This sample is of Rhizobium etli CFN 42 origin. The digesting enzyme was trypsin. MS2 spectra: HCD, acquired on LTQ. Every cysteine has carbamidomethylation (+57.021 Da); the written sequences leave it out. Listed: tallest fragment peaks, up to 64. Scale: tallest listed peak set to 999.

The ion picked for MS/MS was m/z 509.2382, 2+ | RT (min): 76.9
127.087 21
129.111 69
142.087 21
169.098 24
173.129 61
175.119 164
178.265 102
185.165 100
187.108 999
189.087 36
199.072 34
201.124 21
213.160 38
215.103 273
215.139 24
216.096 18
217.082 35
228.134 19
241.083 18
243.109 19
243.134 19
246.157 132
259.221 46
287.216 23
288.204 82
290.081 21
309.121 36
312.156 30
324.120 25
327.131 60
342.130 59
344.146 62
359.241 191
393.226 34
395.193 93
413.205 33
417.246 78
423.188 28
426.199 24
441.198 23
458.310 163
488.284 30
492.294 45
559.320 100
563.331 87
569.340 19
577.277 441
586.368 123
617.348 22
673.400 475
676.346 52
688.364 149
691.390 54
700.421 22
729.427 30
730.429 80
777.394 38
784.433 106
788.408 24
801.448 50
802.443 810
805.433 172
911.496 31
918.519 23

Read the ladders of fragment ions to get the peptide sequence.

The precursor at m/z 509.2382, charge 2+, has a neutral mass of 1016.462 Da.

The y ions, taken from the C-terminus, build up from water plus a proton (19.018):
y1 175.119: +156.101 = R
y2 288.204: +113.085 = L/I
y3 417.246: +129.042 = E
y4 577.277: +160.031 = C(+57.02)
y5 676.346: +99.069 = V
y6 777.394: +101.048 = T
Between the last y ion and the whole peptide (MH+): 240.08 = an open gap

b series (read from the N-terminus; start 1.007, a proton):
b? 241.083: +240.076 = an open gap
b? 342.130: +101.047 = T
b? 441.198: +99.068 = V

These singly charged ions give only part of the sequence: (240.076 Da)TVCELR. L stands for leucine or isoleucine, which have the same mass.

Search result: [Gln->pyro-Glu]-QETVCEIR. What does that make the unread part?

[Gln->pyro-Glu]-QE accounts for the 240.076 gap (calc. 240.075).
Total: 1016.460 Da calculated, 1016.462 Da from the precursor.

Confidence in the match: 0.99
Interpreted peaks: 175.119 (y1), 288.204 (y2), 417.246 (y3), 577.277 (y4), 676.346 (y5), 777.394 (y6), 241.083 (b2), 342.130 (b3), 441.198 (b4), 324.120 (b3-18), 423.188 (b4-18), 413.205 (a4)
Probably mixed in: DVESQVLAR [z=2] - 215.103 (b2), 246.157 (y2), 344.146 (b3), 359.241 (y3), 458.310 (y4), 586.368 (y5), 673.400 (y6), 802.443 (y7)